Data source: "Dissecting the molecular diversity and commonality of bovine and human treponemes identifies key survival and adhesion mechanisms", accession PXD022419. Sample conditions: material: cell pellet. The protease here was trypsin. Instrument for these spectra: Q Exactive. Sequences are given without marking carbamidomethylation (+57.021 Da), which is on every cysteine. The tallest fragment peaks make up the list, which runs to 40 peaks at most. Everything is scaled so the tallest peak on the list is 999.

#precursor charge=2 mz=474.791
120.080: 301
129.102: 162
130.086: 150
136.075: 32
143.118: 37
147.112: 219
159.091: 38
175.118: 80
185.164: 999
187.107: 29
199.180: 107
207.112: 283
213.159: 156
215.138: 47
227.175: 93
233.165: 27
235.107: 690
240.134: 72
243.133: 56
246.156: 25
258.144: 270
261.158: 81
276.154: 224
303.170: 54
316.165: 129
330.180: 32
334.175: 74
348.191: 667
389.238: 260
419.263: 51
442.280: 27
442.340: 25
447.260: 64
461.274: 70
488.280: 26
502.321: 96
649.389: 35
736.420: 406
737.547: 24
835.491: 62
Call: IVSFLIEK
Estimated confidence: secure
Other contenders: none found
Molecular formula: C46H77N9O12
Theoretical neutral mass: 947.5692 Da
Bonds covered: 7 of 7
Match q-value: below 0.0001
From protein: Ankyrin repeat protein (HMPREF9195_01751, A0AA87NRF4)
Location: 120-127
Measured neutral mass: 947.567 Da
Order taken from the database: none
Interpreted peaks: a2 = 185.164 | int(SF) = 235.107 | int(SFL) = 348.191 | y6 = 736.420 | Imm-F = 120.080 | int(SF-CO) = 207.112 | y2-H2O = 258.144 | y3 = 389.238 | y2 = 276.154 | y1 = 147.112 | y1-H2O = 129.102 | b2 = 213.159 | y1-NH3 = 130.086 | int(VSF-H2O) = 316.165 | int(LI-CO) = 199.180 | y4 = 502.321 | int(LI) = 227.175 | int(FL) = 261.158 | int(VSF) = 334.175 | int(SFLI) = 461.274 | b4 = 447.260 | y7 = 835.491 | int(IE) = 243.133 | a4 = 419.263 | int(IE-CO) = 215.138 | y5 = 649.389 | int(SFL-H2O) = 330.180 | int(VS) = 187.107 | int(FL-CO) = 233.165